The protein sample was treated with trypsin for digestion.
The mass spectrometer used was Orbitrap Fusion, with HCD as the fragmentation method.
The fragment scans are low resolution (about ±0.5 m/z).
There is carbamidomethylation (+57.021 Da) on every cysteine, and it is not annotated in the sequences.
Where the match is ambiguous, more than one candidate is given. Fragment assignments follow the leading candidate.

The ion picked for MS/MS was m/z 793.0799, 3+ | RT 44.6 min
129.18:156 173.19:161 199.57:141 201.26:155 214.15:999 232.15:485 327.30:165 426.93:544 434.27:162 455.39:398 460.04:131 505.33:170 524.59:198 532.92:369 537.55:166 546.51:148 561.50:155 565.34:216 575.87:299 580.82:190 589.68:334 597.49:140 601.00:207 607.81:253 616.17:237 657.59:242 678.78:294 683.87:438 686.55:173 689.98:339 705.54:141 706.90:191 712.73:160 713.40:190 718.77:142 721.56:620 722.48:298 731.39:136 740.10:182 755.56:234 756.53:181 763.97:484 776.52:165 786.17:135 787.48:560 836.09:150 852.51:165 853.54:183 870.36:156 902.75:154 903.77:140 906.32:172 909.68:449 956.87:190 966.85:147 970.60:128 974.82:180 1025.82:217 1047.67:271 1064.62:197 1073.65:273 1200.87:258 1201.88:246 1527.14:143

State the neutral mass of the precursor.
Multiplying (m/z − 1.00728) by 3 gives a neutral mass of 2376.218 Da.

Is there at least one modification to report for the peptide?
None to report.

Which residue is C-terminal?
Arginine, R.

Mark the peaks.
| m/z | ion |
|---|---|
| 232.15 | y2 |
| 434.27 | y4 |
| 505.33 | y5 |
| 755.56 | y7 |
| 852.51 | y8 |
| 426.93 | y8(2+) |
| 909.68 | y9 |
| 455.39 | y9(2+) |
| 565.34 | y11(2+) |
| 1200.87 | y12 |
| 601.00 | y12(2+) |
| 657.59 | y13(2+) |
| 906.32 | y18(2+) |
| 956.87 | y19(2+) |
| 683.87 | y20(3+) |
| 589.68 | b11(2+) |
| 1073.65 | b21(2+) |
| 1047.67 | b10-NH3 |
| 616.17 | b12-H2O(2+) |
| 214.15 | a2 or y2-H2O |
| 1064.62 | b10 or b21-H2O(2+) |
| 787.48 | parent-H2O(3+) |
| 1201.88 | y12+i |

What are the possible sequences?
LKSHTSEPLAIAGYGPLHASDGR (0.99)